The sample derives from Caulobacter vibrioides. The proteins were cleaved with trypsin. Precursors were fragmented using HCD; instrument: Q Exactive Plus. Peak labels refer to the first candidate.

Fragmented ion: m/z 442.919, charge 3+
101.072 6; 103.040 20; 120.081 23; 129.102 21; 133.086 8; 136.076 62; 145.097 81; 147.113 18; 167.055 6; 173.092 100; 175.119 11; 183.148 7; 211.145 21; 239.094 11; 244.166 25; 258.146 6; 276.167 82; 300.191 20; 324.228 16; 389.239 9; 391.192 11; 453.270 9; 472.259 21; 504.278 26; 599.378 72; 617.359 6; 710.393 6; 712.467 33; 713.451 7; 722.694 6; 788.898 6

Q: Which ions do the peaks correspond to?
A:
175.12: y1 +R
391.19: y3 +DT
504.28: y4 +L
617.36: y5 +I
276.17: b2 +FK
710.39: b6
120.08: imm F
136.08: imm Y

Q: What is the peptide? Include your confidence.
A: FKATVYILDTR, confident

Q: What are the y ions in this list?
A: y1, y3, y4 and y5.

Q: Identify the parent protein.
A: DUF3576 domain-containing protein (CCNA_03864, A0A0H3CEJ8), residues 113 to 123.